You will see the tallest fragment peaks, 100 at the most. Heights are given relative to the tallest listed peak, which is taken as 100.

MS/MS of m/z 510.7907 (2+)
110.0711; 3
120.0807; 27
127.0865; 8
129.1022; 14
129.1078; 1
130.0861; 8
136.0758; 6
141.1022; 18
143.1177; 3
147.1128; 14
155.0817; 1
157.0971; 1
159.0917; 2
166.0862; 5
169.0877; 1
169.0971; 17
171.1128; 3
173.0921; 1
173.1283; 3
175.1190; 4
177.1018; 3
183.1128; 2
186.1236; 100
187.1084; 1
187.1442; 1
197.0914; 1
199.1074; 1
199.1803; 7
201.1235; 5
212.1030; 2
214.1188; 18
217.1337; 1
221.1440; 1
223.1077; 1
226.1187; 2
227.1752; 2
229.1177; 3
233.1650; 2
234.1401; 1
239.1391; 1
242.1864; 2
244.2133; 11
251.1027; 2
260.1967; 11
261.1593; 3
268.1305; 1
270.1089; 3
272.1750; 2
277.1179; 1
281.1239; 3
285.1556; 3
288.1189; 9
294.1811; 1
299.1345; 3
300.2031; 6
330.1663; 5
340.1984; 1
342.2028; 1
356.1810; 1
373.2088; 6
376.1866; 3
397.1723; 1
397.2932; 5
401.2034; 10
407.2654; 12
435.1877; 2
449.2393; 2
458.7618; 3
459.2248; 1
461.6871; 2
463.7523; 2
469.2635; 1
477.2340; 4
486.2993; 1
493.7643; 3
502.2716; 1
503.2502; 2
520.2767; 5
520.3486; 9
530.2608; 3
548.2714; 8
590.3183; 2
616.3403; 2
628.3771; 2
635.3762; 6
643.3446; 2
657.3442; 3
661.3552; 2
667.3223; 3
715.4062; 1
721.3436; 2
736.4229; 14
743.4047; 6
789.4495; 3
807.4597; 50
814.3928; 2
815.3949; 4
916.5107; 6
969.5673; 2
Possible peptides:
#1 NVATDLFLK	0.99
Molecular formula: C47H77N11O14 | Precursor error: +1.7 ppm | Matched intensity: 62% | Bond coverage: 7 of 8 | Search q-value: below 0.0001 | From protein: I/LWEQ domain protein (EHI_003930, C4M9B6) | Protein's organism: Entamoeba histolytica | Neutral mass: 1019.567 Da
Fragment matches: 186.1236 (a2) | 807.4597 (y7) | 120.0807 (Imm-F) | 214.1188 (b2) | 147.1128 (y1) | 736.4229 (y6) | 129.1022 (y1-H2O) | 407.2654 (y3) | 260.1967 (y2) | 401.2034 (int. ATDL) | 288.1189 (int. ATD) | 520.3486 (y4) | 130.0861 (y1-NH3) | 635.3762 (y5) | 201.1235 (int. DL-CO) | 330.1663 (int. TDL) | 477.2340 (int. TDLF) | 376.1866 (int. DLF) | 143.1177 (int. VA-CO) | 171.1128 (int. VA) | 229.1177 (int. DL) | 270.1089 (int. ATD-H2O) | 261.1593 (int. LF) | 285.1556 (b3) | 789.4495 (y7-H2O) | 233.1650 (int. LF-CO) | 242.1864 (y2-H2O) | 197.0914 (b2-NH3) | 173.0921 (int. AT) | 502.2716 (parent-NH3(2+)) | 155.0817 (int. AT-H2O) | 268.1305 (b3-NH3)

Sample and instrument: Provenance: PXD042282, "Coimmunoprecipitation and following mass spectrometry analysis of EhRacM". Taxon: Entamoeba histolytica HM-1:IMSS. Experimental condition: strain: HM-1:IMSS; material: trophozoites; genotype: HA-EhRacM overexpression; treatment: DSP crosslinking; medium: BIS medium; extract: anti-HA co-immunoprecipitation eluate. Protease: trypsin. Instrument = Orbitrap Fusion Lumos.